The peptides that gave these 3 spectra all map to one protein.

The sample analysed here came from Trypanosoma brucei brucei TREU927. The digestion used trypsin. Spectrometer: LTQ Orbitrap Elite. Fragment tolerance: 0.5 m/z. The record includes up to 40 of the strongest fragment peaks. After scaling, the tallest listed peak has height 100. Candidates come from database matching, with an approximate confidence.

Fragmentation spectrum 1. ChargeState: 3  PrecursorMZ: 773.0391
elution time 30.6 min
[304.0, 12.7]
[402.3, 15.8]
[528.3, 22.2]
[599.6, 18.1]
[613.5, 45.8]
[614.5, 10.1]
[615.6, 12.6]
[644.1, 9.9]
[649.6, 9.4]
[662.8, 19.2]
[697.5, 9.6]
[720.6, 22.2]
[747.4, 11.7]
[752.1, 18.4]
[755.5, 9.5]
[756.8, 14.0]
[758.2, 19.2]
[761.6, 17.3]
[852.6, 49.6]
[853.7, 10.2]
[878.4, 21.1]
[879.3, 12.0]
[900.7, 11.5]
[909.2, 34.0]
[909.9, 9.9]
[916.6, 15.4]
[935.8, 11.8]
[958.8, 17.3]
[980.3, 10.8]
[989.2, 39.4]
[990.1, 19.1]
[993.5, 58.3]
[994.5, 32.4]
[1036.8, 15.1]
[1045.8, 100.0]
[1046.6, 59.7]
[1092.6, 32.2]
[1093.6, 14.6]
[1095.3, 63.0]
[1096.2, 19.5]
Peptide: KVLC[Carbamidomethyl]LGTC[Carbamidomethyl]VGHVDMTEDQVR 0.99
Explained peaks:
ion	m/z
y3	402.3
y6	747.4
y7	878.4
y8	993.5
y9	1092.6
y10^2	615.6
y11^2	644.1
y15^2	852.6
y16^2	909.2
y17^2	989.2
y18^2	1045.8
y18^3	697.5
y19^2	1095.3
b11^2	613.5
b12^2	662.8
b13^2	720.6
b17^2	958.8
b7-17	755.5
y7 isotope	879.3
y8 isotope	994.5
y9 isotope	1093.6

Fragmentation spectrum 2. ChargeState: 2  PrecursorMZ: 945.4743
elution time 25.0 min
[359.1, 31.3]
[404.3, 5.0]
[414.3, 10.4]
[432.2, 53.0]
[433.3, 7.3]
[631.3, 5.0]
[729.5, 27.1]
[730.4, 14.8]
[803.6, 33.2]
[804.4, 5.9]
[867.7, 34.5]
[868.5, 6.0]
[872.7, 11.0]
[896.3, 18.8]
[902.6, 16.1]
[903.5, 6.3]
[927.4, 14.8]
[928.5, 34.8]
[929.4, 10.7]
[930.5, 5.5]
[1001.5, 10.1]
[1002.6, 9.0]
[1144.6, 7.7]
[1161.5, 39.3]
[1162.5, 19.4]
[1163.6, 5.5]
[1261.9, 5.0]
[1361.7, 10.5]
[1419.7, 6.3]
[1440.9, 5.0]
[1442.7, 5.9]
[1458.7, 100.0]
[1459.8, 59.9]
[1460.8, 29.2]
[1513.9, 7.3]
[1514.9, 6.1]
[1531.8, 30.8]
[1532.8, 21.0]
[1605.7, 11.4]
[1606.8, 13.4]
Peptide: VGKFPTVC[Carbamidomethyl]AQNESLPDK 0.99
Explained peaks:
ion	m/z
y3	359.1
y9	1001.5
y10	1161.5
y12	1361.7
y13	1458.7
y14	1605.7
y14^2	803.6
y15^2	867.7
y16^2	896.3
b4	432.2
b7	729.5
b14	1531.8
b16^2	872.7
y10-17	1144.6
b4-18	414.3
b14-18	1513.9
a4	404.3
b4 isotope	433.3
b7 isotope	730.4
y10 isotope	1162.5
y13 isotope	1459.8
b14 isotope	1532.8
y14 isotope	1606.8

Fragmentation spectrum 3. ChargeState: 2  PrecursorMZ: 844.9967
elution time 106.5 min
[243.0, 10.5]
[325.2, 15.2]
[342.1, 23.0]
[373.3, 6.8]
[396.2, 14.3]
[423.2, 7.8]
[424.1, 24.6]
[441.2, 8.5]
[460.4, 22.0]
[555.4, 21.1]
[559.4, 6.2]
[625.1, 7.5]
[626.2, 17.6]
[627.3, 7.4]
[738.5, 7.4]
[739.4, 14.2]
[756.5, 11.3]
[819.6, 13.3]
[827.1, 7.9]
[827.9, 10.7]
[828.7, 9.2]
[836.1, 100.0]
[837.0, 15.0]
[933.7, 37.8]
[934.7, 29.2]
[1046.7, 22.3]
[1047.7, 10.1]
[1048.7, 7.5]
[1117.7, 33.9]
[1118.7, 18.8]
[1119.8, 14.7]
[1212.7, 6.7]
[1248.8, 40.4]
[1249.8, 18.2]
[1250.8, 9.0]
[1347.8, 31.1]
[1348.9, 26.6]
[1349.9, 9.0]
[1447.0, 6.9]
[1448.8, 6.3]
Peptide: QNVVMAINFLVSLLK 0.90
Explained peaks:
ion	m/z
y3	373.3
y4	460.4
y5	559.4
y7	819.6
y8	933.7
y9	1046.7
y10	1117.7
y11	1248.8
y11^2	625.1
y12	1347.8
y13	1447.0
b3	342.1
b4	441.2
b7	756.5
b3-17	325.2
b4-18	423.2
b4-17	424.1
b5-17	555.4
b6-17	626.2
b7-18	738.5
b7-17	739.4
b11-17	1212.7
precursor-18^2	836.1
b6-17 isotope	627.3
y9 isotope	1047.7
y10 isotope	1118.7
y11 isotope	1249.8
y12 isotope	1348.9

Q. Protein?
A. Ribosomal protein (Tb10.05.0220, Q383V8).

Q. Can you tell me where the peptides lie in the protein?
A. VGKFPTVCAQNESLPDK (128-144), KVLCLGTCVGHVDMTEDQVR (158-177), QNVVMAINFLVSLLK (178-192).

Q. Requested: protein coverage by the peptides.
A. The sequence coverage is 52 of 214 residues, equal to 24%.